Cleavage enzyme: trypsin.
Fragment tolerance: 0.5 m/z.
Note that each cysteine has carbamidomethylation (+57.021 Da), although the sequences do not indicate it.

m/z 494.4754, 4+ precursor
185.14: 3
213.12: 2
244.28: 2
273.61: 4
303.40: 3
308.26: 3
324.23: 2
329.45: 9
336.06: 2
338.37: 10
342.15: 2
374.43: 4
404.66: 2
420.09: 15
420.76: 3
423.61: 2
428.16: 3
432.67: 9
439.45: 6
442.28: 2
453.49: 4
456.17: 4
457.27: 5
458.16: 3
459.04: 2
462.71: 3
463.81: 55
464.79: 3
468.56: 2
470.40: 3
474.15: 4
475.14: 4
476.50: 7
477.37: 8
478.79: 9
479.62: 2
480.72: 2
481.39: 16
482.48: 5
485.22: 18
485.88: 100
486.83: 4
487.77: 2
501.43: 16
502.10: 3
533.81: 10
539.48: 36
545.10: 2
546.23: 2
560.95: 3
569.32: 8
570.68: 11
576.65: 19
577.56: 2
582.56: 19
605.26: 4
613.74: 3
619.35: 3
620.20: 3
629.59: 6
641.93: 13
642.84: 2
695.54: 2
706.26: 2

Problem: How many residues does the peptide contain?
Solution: Residues: 16.

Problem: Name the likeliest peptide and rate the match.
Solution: {"ETENLMHDKSDENEKR": "confident"}

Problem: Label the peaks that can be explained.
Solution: 338.37 = y5^2, 420.09 = y10^3, 463.81 = y11^3, 474.15 = b4, 485.88 = b8^2, 501.43 = y12^3, 539.48 = y13^3, 582.56 = y14^3, 641.93 = b11-H2O^2

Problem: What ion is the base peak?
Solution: m/z 485.88 is assigned as b8^2, that is, the first 8 residues (ETENLMHD), charge 2+.

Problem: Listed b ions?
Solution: b4 and b8.